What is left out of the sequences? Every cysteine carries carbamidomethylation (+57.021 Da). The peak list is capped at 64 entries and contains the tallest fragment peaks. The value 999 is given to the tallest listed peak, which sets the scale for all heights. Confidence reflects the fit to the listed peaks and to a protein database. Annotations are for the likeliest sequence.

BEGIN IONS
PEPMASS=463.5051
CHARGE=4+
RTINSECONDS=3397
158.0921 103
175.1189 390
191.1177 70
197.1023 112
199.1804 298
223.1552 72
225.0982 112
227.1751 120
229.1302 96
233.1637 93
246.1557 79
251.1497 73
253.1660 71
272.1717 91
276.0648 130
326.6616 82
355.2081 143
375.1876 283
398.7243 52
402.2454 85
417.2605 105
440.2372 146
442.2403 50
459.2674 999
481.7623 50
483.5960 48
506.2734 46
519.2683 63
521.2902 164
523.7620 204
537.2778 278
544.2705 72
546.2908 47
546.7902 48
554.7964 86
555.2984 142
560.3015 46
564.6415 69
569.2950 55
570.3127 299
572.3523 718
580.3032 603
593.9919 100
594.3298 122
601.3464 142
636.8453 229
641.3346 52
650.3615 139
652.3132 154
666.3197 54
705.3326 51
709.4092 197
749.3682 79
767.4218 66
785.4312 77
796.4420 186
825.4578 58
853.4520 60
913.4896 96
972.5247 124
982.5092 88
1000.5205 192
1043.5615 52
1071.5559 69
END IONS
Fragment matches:
175.1189 → y1
246.1557 → y2
402.2454 → y4
459.2674 → y5
572.3523 → y6
709.4092 → y7
355.2081 → y7^2+
796.4420 → y8
398.7243 → y8^2+
506.2734 → y10^2+
554.7964 → y11^2+
483.5960 → y14^3+
521.2902 → y15^3+
570.3127 → y16^3+
593.9919 → y17^3+
158.0921 → y1-NH3
229.1302 → y2-NH3
442.2403 → y5-NH3
197.1023 → internal SH-CO
223.1552 → internal HL-CO
225.0982 → internal SH
251.1497 → internal HL
417.2605 → internal FIR
594.3298 → y17^3+ M+1
Match: AAFIRPSPSQSHLGGVAR
Reliability: 99%
Mods: none
Mass error: +0.1 ppm
Explained intensity: 48%
Bonds covered: 13 of 17
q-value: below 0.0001
Protein's organism: Ruegeria pomeroyi

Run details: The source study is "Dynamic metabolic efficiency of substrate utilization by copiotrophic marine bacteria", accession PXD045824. The study covers Alteromonas macleodii and Ruegeria pomeroyi DSS-3. Protein extracts, tryptic digest; trap and C18 Reprosil-Gold nanoLC column, 190 min formic acid/acetonitrile gradient; Orbitrap Fusion, orbitrap MS1 at 240000 resolution, data-dependent ion-trap MS/MS, label-free. Sample conditions: strain: DSS-3; material: cells; medium: glucose + acetate. Digestion enzyme: trypsin. The measurements were made on Orbitrap Fusion.